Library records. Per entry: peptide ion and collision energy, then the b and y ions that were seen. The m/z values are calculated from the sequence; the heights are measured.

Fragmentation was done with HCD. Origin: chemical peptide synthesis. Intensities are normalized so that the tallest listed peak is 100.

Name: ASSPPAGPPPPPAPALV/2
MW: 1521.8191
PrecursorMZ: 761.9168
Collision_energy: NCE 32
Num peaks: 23
118.0863 3 y1
231.1703 66 y2
246.1084 1 b3
302.2074 6 y3
343.1612 4 b4
399.2602 100 y4
470.2973 2 y5
511.2511 14 b6
567.3501 7 y6
568.2725 28 b7
664.4028 28 y7
665.3253 16 b8
761.4556 41 y8
858.5084 21 y9
859.4308 17 b10
955.5612 10 y10
956.4836 6 b11
1012.5826 5 y11
1053.5364 2 b12
1124.5735 86 b13
1180.6725 2 y13
1277.7252 2 y14
1292.6633 13 b15

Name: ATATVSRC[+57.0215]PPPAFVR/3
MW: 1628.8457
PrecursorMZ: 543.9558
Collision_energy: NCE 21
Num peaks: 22
173.0921 20 b2
343.7029 2 y6^2
345.1768 5 b4
392.2292 17 y7^2
424.2082 9 b8^2
444.2453 2 b5
472.2446 1 y8^2
472.7346 5 b9^2
492.2929 1 y4
521.2609 4 b10^2
550.2951 4 y9^2
589.3456 18 y5
593.8111 30 y10^2
643.3453 27 y11^2
686.3984 14 y6
687.3784 6 b7
693.8692 47 y12^2
729.3878 100 y13^2
779.9116 5 y14^2
783.4512 6 y7
847.4091 12 b8
943.4818 1 y8

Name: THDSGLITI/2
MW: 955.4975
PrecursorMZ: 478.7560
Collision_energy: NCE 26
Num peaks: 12
132.1019 35 y1
233.1496 100 y2
239.1139 9 b2
346.2336 2 y3
354.1408 5 b3
362.6848 4 b7^2
413.2087 29 b8^2
441.1729 2 b4
498.1943 7 b5
611.2784 85 b6
724.3624 95 b7
825.4101 25 b8